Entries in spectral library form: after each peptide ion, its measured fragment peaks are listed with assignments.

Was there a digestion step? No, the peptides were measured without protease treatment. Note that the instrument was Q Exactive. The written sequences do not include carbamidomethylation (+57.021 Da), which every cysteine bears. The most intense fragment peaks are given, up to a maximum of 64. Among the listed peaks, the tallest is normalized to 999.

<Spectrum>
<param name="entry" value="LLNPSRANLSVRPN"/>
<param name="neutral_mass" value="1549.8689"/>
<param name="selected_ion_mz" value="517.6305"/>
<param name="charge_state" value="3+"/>
<mass>159.092 175.119 180.102 183.113 183.149 185.165 195.077 197.129 199.181 211.108 213.087 227.175 228.134 230.113 341.218 369.189 386.215 404.227 425.216 425.907 430.890 455.237 485.284 491.283 505.798 513.791 526.273 548.308 555.290 557.310 572.317 574.329 587.829 596.833 597.324 605.348 605.837 613.352 615.328 618.352 645.831 654.345 659.827 662.858 668.336 670.868 679.302 685.397 710.887 713.359 716.374 719.402 724.882 727.410 753.400 772.345 782.416 822.424 870.478 939.505 964.531 1009.554 1078.576 1096.587</mass>
<h>30 18 30 31 14 37 17 14 552 14 28 190 55 99 39 37 29 45 16 44 40 28 74 46 48 17 29 77 40 63 117 81 29 41 404 16 999 42 16 35 81 529 16 979 70 106 42 27 101 50 14 170 65 74 31 15 15 14 76 28 31 15 44 33</h>
<annotation>"" "" "" "" "" "" "" "" "a2" "" "y2-NH3" "b2" "LN internal" "y2" "b3" "y3-NH3" "y3" "y11 3+" "" "" "" "NPSR internal" "y4" "" "" "y9 2+" "PSRAN internal" "y10-H2O 2+" "y5-NH3" "y10 2+" "y5" "b11-H2O 2+" "" "y11-H2O 2+" "y11-NH3 2+" "" "y11 2+" "" "" "" "" "y12-NH3 2+" "" "y12 2+" "" "" "" "y6" "y13-NH3 2+" "" "" "y13 2+" "" "" "" "" "y7-NH3" "" "y8" "" "" "y9-NH3" "" "y10-NH3"</annotation>
</Spectrum>
Confidence in the match: very strong

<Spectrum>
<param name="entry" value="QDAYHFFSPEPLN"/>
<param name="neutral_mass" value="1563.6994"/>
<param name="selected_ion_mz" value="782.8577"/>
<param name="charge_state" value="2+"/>
<mass>155.082 157.134 183.149 185.092 199.108 211.144 212.102 226.083 226.118 227.102 244.092 246.145 257.139 285.134 314.134 324.155 326.171 343.179 343.198 372.167 409.247 480.700 498.714 570.231 597.241 598.227 615.253 734.323 742.747 744.311 745.296 762.319 844.452 892.360 909.388 952.557 960.399 961.390 978.413 996.421 1177.494 1205.500 1222.514 1363.767</mass>
<h>47 41 999 35 46 848 43 37 37 227 56 310 53 61 46 480 237 49 987 61 49 59 49 236 89 497 207 157 60 84 219 307 212 160 239 164 68 325 247 263 67 400 447 81</h>
<annotation>"" "" "PL-CO internal" "SP internal" "PE-CO internal" "PL internal" "" "b2-H2O" "" "PE internal" "b2" "y2" "HF-CO internal" "HF internal" "SPE internal" "PEP internal" "y3-NH3" "" "y3" "AYH internal" "" "" "b8 2+" "" "b5-H2O" "b5-NH3" "b5" "a6" "" "b6-H2O" "b6-NH3" "b6" "" "b7-NH3" "b7" "" "" "" "b8-H2O" "b8" "" "b10-NH3" "b10" ""</annotation>
</Spectrum>
Confidence in the match: very strong

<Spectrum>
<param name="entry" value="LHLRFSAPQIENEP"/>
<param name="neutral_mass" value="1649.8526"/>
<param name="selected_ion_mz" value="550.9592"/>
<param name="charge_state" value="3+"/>
<mass>166.061 173.129 181.061 185.056 198.124 199.054 199.072 203.103 209.055 215.139 216.098 223.155 226.082 226.118 234.124 243.134 244.093 251.150 310.103 338.098 339.203 355.124 357.177 364.235 367.173 373.135 404.235 413.241 461.767 468.246 476.283 511.799 520.335 525.796 529.306 568.343 573.826 582.289 582.338 590.319 646.859 687.357 689.410 711.328 712.389 725.433 736.425 754.435 772.445 797.478 800.441 825.474 872.453 913.524 939.551 1022.592 1042.575 1050.586 1135.675 1156.613 1163.669 1264.710 1285.653 1292.710</mass>
<h>89 59 57 56 55 46 39 42 45 43 53 95 275 284 132 73 208 366 50 77 95 42 49 65 42 62 68 262 240 83 50 243 52 971 56 58 42 49 195 39 137 42 46 67 43 74 57 124 45 362 154 999 50 42 43 185 67 636 167 42 111 49 45 82</h>
<annotation>"" "" "" "" "PQ-CO internal" "" "" "" "" "IE-CO internal" "EN-CO internal" "a2" "EN-H2O internal" "PQ internal" "" "IE internal" "EN internal" "b2" "" "" "PQI internal" "ENE-H2O internal" "IEN internal" "b3" "" "ENE internal" "b7-H2O 2+" "b7 2+" "b8 2+" "PQIE internal" "" "" "b4" "b9 2+" "" "" "b10-NH3 2+" "PQIEN internal" "b10 2+" "" "b11 2+" "" "" "y6-H2O" "" "" "b6-H2O" "b6" "" "a7" "" "b7" "" "" "" "a9" "" "b9" "a10" "" "b10" "a11" "" "b11"</annotation>
</Spectrum>
Confidence in the match: very strong